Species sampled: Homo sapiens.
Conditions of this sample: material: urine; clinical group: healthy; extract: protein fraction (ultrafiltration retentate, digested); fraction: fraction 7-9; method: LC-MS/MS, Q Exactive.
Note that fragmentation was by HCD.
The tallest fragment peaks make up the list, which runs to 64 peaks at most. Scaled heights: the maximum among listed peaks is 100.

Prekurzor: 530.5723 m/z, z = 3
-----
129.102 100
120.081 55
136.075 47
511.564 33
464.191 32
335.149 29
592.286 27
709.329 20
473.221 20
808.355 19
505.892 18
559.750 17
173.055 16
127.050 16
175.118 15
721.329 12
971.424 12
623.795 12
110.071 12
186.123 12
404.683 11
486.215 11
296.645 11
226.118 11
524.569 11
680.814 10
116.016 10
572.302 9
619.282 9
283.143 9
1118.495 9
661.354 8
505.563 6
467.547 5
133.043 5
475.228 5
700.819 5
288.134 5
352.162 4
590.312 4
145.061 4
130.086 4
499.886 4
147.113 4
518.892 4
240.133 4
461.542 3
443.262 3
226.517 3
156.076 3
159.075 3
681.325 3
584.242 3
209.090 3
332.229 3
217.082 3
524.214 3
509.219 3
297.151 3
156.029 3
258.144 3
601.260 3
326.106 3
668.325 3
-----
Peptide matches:
* GN[+0.9840]GNKFYSEKEC[+57.0215]R, probability 0.99
Precursor error: +0.7 ppm; Share of listed intensity explained: 63%; Source protein: Protein AMBP (AMBP, P02760); Residues whose order the peaks leave open: none
Labelled peaks: {"120.081": "imm. F", "136.075": "imm. Y", "511.564": "y12^3", "464.191": "y3", "335.149": "y2", "592.286": "y4", "709.329": "y11^2", "473.221": "y11^3", "808.355": "y6", "559.750": "y8^2", "173.055": "b2", "175.118": "y1", "721.329": "y5", "971.424": "y7", "623.795": "y9^2", "404.683": "y6^2", "486.215": "y7^2", "296.645": "y4^2", "524.569": "p-H2O^3", "680.814": "y10^2", "619.282": "b6", "1118.495": "y8", "133.043": "imm. C(cam)", "700.819": "y11-NH3^2", "288.134": "y4-NH3^2", "352.162": "y5-H2O^2", "145.061": "a2", "240.133": "EK-H2O internal", "217.082": "SE internal", "156.029": "b2-NH3", "258.144": "EK internal", "326.106": "b4-H2O"}